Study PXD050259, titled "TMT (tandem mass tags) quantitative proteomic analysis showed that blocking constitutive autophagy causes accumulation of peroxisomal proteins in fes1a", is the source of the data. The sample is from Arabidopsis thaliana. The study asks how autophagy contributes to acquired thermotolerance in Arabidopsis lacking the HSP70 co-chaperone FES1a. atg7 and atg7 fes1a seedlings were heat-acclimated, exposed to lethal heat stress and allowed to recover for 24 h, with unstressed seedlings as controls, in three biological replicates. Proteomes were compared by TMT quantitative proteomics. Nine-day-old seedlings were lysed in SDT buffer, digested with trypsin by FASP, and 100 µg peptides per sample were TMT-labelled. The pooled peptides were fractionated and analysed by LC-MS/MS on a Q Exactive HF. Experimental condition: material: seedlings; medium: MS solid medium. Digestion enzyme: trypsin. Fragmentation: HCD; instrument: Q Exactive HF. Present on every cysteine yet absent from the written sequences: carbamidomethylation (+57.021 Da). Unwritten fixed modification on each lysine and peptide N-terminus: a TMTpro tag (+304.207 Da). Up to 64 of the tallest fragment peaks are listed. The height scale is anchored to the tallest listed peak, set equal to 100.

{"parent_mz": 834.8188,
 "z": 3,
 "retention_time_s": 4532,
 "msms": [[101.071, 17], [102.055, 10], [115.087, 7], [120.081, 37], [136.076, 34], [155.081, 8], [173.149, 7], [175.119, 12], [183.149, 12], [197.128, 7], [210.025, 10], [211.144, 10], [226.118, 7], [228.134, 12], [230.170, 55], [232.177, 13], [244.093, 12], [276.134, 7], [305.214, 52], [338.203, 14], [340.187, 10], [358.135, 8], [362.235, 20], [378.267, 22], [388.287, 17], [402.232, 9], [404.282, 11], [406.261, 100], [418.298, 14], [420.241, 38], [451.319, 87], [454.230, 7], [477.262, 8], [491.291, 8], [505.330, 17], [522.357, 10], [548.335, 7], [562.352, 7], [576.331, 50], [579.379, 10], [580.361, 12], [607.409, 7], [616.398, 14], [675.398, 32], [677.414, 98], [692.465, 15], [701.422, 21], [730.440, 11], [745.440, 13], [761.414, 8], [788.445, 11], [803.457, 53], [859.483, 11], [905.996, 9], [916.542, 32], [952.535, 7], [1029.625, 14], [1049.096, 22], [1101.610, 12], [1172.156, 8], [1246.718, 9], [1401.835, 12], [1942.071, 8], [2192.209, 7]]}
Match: TPLENLEPVLREDIQK
Confidence: 99%
Elemental formula: C99[13C]14H190N24[15N]4O34; Theoretical neutral mass: 2501.4350 Da; Error: -0.2 ppm; Share of listed intensity explained: 36%; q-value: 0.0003; Neutral mass: 2501.435 Da
Identified fragments: 101.07 immonium Q, 102.06 immonium E, 305.21 cleaved tag, 340.19 PLE internal, 378.27 a1, 406.26 b1, 451.32 y1, 454.23 PLEN internal, 562.35 y2-NH3, 579.38 y2, 616.40 b3, 692.47 y3, 701.42 y9 2+, 745.44 b4, 859.48 b5, 906.00 b13 2+, 1049.10 y15 2+, 1101.61 b7, 1401.84 y9